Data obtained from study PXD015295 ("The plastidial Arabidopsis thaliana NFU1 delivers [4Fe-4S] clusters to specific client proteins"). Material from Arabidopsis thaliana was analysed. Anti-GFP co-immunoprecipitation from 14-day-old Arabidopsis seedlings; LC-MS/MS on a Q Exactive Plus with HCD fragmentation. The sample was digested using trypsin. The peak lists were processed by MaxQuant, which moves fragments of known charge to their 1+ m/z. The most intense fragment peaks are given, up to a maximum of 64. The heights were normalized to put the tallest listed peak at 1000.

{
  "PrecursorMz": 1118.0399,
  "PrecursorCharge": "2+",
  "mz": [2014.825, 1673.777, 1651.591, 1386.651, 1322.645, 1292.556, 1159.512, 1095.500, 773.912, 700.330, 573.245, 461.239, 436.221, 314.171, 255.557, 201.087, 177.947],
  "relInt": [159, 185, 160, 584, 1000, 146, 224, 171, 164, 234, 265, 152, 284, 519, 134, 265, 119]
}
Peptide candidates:
#1 AELFTSSIGGLSM[Oxidation]NDFIM[Oxidation]AAK | 90%
Modifications: oxidation on M13 and oxidation on M18 | Calculated monoisotopic mass: 2234.0599 Da | Error: +2.4 ppm | Bond coverage: 7 of 20 | Observed mass: 2234.065 Da | Order taken from the database: A1-E2, S6-I8, G9-L11, S12-I17, M18-K21
Peaks accounted for:
- b2, 201.09
- b3, 314.17
- y4, 436.22
- b4, 461.24
- y10, 1159.51
- y13-CH4SO, 1322.65
- y13, 1386.65
- y16, 1673.78